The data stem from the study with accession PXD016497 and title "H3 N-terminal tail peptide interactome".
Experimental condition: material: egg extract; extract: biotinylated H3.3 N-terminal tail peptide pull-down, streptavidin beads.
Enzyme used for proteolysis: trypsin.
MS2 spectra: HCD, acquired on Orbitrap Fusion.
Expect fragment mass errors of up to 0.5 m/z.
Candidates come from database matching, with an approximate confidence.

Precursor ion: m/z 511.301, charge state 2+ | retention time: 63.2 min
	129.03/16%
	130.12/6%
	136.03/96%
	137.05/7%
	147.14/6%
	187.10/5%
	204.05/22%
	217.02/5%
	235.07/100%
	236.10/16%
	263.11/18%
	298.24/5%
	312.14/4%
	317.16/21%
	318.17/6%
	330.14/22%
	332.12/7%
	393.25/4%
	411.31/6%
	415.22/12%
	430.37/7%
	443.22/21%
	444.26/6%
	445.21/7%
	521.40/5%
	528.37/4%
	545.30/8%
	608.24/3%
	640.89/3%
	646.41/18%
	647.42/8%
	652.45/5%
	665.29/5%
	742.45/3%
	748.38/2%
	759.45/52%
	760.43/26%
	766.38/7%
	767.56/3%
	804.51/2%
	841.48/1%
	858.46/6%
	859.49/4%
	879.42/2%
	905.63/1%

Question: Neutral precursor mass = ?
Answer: It comes to 1020.587 Da, via (m/z − 1.00728) × 2.

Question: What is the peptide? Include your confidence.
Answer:
1. YVLTDIIGK - confident

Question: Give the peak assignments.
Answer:
y1-H2O	129.03
y1	147.14
y2-NH3	187.10
y2	204.05
a2	235.07
b2	263.11
y3	317.16
y4	430.37
y5-NH3	528.37
y5	545.30
y6	646.41
y6 13C	647.42
y7-NH3	742.45
y7	759.45
y7 13C	760.43
y8-NH3	841.48

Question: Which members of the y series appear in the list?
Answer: y1, y2, y3, y4, y5, y6 and y7.

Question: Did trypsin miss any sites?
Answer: Missed sites: 0.

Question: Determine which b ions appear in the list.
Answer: b2.

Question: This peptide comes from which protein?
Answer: acetyl-CoA carboxylase (LOC108715603, A0A1L8HZX3), residues 1859 to 1867.